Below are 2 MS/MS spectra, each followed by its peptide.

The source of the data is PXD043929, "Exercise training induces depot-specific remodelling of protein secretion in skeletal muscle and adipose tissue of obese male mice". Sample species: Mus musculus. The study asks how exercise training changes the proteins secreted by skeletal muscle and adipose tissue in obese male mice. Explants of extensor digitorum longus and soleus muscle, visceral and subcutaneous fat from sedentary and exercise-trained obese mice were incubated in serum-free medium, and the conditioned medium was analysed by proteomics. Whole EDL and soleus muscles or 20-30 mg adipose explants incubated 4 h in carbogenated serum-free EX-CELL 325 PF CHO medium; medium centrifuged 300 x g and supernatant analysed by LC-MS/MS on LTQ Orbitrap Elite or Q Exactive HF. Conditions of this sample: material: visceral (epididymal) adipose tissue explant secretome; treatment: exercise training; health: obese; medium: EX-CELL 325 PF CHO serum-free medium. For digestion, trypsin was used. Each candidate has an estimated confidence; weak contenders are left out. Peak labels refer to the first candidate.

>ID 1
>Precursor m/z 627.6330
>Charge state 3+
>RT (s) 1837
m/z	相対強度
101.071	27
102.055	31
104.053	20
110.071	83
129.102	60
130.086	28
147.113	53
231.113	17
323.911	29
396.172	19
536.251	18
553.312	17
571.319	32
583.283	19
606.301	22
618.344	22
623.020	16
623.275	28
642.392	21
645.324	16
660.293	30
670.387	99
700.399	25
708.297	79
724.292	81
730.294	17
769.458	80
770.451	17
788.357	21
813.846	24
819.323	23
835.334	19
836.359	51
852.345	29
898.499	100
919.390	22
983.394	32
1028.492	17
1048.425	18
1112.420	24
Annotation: b9 = 898.499 | b7 = 670.387 | b8 = 769.458 | y6 = 708.297 | y7 = 836.359 | y8 = 983.394 | b6 = 571.319 | imm. E = 102.055 | imm. Q = 101.071 | y7-NH3 = 819.323 | p-CH4SO+++ = 606.301 | y8-CH4SO = 919.390 | a7 = 642.392 | imm. M = 104.053 | y4 = 536.251 | b6-H2O = 553.312
ID: KIQGGSVVEM(ox)QGDEMTR
Reliability: probable, 85%
Alternative assignments: something unlisted - outside chance, 15%
Calculated monoisotopic mass: 1879.8768 Da
Matched intensity: 49%

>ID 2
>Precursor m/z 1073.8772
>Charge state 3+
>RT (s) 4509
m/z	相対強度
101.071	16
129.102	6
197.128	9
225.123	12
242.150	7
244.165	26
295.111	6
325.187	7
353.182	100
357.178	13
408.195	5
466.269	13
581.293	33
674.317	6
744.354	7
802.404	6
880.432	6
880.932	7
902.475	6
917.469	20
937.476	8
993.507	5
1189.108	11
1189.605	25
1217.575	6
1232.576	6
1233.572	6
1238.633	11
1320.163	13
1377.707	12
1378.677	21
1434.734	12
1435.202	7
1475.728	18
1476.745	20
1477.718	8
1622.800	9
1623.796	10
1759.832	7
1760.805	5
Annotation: b3 = 353.182 | b5 = 581.293 | y2 = 244.165 | y20++ M+1 = 1189.605 | y12 = 1378.677 | y8 = 917.469 | y13 = 1475.728 | imm. Q = 101.071 | b4 = 466.269 | int(QLD) = 357.178 | y22++ = 1320.163 | y23++ = 1377.707 | b2 = 225.123 | y20++ = 1189.108 | y21++ = 1238.633 | y14 M+1 = 1623.796 | a2 = 197.128 | y14 = 1622.800 | int(LQ) = 242.150 | a3 = 325.187 | y15++ M+1 = 880.932 | y15 = 1759.832 | b6 = 744.354 | y7-H2O = 802.404 | b10-NH3 = 1217.575 | y15++ = 880.432 | y1-H2O = 129.102 | y17++ = 993.507
ID: (pyro)-QLQLDYVDLYLIHFPMAMKPGENYLPK
Reliability: secure, 99%
Alternative assignments: n/a
Calculated monoisotopic mass: 3218.6185 Da
Matched intensity: 82%